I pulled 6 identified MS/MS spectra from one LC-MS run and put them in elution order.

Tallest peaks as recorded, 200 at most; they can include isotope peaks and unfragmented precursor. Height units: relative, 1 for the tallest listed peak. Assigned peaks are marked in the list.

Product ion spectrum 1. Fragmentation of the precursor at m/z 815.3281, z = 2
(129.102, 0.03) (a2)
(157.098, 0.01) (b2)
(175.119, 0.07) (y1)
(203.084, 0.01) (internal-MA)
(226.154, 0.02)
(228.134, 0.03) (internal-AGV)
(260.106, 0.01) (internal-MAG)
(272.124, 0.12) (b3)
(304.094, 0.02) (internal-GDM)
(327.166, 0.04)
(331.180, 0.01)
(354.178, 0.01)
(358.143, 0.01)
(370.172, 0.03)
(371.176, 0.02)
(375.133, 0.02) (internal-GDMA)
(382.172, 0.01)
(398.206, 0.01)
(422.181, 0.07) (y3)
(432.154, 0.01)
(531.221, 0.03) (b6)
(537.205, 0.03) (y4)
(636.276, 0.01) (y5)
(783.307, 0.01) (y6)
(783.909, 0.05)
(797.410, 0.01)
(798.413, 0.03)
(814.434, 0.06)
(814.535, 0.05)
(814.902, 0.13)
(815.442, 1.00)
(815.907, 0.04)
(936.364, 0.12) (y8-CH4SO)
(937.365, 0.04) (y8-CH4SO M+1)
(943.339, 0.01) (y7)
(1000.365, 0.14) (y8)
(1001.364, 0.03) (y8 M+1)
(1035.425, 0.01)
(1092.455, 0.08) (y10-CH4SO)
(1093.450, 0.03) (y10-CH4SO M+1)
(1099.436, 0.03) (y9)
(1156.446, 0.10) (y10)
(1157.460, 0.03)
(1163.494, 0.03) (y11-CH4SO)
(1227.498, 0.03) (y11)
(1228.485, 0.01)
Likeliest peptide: VGDMAGVGC(cam)M(ox)VDSC(cam)R - 0.99
PTMs: carbamidomethylation on C9, oxidation on M10 and carbamidomethylation on C14
Elemental formula: C61H104N20O24S4
Calculated monoisotopic mass: 1628.6415 Da
Error: +0.1 ppm
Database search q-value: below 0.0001

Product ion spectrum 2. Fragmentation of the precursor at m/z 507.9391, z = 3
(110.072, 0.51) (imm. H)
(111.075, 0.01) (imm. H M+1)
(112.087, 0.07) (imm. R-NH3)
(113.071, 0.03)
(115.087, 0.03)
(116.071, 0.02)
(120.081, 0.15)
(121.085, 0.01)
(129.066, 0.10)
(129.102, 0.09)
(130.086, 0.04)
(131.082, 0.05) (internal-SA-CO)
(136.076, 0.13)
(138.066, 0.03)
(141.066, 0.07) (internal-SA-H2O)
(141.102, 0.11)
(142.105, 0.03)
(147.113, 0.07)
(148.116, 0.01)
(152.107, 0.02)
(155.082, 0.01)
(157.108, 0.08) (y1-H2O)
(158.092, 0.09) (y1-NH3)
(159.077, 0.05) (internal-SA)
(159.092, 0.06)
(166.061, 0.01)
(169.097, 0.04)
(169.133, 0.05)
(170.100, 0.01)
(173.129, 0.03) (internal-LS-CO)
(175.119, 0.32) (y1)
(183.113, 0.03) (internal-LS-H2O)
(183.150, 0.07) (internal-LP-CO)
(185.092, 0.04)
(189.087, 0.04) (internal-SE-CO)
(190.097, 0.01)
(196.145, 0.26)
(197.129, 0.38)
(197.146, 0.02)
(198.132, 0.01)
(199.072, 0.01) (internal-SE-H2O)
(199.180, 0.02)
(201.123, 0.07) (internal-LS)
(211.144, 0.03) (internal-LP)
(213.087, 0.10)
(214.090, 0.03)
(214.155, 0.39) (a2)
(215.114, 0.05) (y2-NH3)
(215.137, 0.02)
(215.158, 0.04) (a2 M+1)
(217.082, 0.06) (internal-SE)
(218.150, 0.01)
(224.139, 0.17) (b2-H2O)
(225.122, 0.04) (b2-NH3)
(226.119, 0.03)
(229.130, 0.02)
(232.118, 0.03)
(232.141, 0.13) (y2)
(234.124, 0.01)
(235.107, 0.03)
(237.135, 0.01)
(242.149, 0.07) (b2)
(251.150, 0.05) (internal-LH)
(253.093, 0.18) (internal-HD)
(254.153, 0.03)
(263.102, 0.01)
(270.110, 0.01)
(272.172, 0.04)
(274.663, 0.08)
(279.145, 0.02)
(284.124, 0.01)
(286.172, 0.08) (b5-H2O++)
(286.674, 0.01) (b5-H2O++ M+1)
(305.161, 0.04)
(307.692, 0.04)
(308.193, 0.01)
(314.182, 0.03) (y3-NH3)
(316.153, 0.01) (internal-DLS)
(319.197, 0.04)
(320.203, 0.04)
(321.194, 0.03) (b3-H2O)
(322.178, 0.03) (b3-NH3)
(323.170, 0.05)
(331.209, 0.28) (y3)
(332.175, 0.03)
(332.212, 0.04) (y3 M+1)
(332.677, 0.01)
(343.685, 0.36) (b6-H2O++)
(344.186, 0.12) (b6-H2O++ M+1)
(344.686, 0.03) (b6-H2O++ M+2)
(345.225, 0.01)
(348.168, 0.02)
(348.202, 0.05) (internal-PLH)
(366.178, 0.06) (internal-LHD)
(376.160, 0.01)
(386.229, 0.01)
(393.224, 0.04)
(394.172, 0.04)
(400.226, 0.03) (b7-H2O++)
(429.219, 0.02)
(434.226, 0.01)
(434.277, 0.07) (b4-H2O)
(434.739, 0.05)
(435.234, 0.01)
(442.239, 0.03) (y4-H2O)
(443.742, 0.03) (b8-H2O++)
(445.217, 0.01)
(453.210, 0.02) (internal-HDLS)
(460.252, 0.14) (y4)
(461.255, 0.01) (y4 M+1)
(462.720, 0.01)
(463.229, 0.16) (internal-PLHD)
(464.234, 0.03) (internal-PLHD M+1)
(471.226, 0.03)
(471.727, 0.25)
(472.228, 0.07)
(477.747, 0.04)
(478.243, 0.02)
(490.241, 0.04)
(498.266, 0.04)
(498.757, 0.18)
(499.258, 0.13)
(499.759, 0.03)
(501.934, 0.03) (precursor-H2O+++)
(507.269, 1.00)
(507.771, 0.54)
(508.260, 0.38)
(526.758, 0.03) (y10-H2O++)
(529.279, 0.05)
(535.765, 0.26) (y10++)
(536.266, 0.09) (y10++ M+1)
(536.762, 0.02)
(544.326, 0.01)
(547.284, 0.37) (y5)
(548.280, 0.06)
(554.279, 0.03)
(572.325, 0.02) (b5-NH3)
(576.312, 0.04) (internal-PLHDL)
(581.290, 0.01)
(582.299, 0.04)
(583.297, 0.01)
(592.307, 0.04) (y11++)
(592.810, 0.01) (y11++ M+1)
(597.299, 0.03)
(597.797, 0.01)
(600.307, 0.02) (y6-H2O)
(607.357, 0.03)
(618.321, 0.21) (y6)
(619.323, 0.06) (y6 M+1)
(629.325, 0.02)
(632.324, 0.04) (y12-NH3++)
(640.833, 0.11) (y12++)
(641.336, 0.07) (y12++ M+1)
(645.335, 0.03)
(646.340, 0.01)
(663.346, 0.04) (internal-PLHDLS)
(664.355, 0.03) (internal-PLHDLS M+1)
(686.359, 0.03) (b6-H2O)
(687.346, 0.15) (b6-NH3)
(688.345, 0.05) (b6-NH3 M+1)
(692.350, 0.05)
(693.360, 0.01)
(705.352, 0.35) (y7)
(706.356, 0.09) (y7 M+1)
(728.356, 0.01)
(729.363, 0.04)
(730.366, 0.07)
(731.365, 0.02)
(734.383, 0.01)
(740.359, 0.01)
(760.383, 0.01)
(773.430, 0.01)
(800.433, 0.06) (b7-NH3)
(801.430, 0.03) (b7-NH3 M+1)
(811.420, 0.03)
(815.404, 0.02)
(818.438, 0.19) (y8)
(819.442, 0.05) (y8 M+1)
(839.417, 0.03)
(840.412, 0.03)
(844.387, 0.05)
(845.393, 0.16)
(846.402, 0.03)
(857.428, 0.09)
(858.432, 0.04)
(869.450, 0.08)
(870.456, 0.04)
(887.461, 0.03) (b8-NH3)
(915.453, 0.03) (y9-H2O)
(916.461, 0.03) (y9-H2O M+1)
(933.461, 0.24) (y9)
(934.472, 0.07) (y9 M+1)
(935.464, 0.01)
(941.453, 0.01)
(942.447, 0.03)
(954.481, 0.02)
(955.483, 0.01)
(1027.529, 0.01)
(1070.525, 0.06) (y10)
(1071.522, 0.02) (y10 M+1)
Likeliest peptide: QLPLHDLSASEVGR - 0.99
PTMs: none
Elemental formula: C65H108N20O22
Calculated monoisotopic mass: 1520.7947 Da
Error: +0.5 ppm
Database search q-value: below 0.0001

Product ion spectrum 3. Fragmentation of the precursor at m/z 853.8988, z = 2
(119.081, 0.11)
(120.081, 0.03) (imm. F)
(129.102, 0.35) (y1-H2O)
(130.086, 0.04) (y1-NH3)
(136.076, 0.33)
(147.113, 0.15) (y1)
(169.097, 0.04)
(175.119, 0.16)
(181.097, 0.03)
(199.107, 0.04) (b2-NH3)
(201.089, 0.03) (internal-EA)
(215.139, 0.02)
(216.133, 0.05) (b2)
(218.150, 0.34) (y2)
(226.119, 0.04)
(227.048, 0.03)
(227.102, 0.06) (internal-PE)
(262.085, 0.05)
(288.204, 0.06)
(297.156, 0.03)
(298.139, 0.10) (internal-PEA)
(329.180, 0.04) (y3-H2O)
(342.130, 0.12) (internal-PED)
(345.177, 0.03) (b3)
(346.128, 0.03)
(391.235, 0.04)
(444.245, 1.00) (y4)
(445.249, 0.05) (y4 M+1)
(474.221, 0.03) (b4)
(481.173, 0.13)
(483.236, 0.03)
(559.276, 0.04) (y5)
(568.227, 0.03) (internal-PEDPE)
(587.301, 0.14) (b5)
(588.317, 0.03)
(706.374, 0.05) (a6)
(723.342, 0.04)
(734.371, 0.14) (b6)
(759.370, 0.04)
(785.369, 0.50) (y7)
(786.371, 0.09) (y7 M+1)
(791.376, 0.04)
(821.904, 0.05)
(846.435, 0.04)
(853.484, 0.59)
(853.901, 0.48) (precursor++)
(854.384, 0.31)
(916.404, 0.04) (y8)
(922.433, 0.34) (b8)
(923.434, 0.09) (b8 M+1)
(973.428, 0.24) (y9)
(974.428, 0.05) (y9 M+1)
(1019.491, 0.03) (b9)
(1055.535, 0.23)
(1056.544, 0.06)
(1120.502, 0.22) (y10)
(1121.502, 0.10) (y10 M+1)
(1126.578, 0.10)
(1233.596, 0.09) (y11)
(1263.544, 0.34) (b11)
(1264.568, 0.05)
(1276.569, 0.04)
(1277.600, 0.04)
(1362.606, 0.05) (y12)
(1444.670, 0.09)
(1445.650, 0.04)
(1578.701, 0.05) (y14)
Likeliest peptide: KSEELFGMPEDPEAK - 0.99
PTMs: none
Elemental formula: C74H115N17O27S
Calculated monoisotopic mass: 1705.7869 Da
Error: -2.3 ppm
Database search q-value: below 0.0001

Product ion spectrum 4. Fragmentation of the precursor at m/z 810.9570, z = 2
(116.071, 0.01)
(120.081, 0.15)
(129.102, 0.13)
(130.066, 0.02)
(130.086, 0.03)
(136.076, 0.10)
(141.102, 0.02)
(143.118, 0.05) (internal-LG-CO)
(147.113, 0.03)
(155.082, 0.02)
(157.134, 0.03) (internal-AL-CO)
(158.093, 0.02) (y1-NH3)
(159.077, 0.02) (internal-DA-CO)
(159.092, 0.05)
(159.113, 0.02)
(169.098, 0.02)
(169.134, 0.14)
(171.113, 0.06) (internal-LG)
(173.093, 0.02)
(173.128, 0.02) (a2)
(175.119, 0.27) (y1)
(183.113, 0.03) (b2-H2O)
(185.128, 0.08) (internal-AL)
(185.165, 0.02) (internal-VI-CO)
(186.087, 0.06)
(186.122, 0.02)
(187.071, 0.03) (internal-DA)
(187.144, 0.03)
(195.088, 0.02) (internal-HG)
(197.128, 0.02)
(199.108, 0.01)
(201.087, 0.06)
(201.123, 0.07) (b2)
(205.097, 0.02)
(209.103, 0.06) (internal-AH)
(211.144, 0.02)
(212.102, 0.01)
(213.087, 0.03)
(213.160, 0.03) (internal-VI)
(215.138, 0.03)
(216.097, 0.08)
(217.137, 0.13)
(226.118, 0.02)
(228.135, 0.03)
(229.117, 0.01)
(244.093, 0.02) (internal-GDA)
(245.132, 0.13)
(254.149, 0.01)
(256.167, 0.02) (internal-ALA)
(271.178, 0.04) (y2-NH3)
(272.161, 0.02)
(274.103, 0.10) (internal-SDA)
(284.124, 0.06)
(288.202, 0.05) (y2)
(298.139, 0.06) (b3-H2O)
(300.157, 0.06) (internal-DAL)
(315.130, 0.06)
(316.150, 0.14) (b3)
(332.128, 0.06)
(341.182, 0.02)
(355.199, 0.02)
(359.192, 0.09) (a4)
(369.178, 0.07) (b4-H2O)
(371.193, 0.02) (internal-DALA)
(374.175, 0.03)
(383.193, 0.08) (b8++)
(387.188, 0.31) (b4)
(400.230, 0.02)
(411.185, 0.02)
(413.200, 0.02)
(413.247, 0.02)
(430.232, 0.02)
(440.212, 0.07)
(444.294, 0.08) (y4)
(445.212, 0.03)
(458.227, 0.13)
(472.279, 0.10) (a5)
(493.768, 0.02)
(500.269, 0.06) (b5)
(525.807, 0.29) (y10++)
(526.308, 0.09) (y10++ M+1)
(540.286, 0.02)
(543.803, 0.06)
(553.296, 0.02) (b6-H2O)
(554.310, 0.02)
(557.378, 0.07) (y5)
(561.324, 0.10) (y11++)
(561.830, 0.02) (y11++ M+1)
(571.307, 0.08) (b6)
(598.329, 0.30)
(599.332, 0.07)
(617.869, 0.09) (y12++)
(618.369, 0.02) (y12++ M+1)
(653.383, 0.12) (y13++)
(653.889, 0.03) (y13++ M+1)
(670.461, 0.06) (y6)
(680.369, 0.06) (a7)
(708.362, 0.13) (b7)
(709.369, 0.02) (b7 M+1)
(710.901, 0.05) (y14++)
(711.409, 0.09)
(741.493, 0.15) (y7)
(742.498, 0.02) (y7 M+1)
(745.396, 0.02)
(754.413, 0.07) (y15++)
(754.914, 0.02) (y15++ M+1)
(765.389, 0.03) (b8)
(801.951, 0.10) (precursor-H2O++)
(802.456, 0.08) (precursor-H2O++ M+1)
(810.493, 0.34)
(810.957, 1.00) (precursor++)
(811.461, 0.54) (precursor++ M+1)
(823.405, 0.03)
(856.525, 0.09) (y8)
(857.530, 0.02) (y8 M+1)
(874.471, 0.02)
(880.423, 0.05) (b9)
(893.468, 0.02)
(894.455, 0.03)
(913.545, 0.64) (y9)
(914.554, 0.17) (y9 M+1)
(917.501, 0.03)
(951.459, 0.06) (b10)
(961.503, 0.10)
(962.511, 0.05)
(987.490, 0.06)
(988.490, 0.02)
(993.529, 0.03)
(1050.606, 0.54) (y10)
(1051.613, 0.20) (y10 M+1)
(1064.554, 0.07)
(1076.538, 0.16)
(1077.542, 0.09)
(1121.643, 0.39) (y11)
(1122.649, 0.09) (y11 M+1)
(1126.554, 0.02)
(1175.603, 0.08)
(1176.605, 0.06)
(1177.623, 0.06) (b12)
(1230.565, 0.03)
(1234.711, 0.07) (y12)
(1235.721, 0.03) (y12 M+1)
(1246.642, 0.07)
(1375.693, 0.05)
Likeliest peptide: LSDALAHGDAILGVIR - 0.99
PTMs: none
Elemental formula: C71H121N21O22
Calculated monoisotopic mass: 1619.8995 Da
Error: -0.0 ppm
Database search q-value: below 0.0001

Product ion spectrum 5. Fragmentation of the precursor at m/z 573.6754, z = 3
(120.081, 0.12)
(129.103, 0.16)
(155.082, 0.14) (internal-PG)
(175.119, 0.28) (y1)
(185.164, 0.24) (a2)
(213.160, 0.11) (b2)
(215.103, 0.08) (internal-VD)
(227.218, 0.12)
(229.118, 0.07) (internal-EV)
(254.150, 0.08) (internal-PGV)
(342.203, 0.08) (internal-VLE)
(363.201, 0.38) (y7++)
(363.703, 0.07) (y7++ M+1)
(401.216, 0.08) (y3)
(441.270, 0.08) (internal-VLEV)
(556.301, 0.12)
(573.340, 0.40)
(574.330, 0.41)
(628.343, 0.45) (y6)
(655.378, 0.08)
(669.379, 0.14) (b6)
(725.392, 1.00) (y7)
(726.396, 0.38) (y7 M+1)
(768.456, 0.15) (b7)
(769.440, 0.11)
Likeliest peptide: LVDVLEVLLPGVAPER - 0.90
PTMs: none
Elemental formula: C79H135N19O23
Calculated monoisotopic mass: 1717.9978 Da
Error: +3.8 ppm
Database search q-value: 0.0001

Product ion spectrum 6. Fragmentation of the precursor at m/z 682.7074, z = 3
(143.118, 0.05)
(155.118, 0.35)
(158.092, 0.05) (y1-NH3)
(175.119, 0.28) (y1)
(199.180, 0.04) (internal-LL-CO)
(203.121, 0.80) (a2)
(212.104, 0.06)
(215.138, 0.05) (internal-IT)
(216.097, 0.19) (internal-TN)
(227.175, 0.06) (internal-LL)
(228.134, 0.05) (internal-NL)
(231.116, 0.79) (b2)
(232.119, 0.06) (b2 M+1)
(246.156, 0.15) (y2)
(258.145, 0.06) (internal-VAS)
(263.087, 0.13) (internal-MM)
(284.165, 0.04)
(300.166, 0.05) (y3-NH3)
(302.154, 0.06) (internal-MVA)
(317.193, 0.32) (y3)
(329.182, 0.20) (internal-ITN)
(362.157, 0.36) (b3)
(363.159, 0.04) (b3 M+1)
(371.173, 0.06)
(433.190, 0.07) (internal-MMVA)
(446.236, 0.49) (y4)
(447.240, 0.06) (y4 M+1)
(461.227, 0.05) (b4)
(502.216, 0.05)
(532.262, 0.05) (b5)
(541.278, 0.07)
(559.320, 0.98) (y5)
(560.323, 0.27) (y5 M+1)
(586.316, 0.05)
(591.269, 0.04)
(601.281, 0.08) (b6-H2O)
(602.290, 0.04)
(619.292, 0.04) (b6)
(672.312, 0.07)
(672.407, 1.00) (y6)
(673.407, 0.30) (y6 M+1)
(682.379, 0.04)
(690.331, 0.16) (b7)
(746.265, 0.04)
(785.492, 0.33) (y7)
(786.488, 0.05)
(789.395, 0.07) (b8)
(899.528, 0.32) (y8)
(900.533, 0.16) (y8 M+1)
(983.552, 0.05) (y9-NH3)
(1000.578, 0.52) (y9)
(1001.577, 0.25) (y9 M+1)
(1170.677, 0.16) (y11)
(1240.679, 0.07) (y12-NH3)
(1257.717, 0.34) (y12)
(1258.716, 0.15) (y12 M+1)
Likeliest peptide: VMMVASAVSGITNLLLEAAR - 0.99
PTMs: none
Elemental formula: C88H156N24O27S2
Calculated monoisotopic mass: 2045.1013 Da
Error: -0.5 ppm
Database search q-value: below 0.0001

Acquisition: The sample was taken from Myxococcus xanthus DK 1622. Sample details: strain: DK1622 derivative. Digest: trypsin. Instrument | Q Exactive.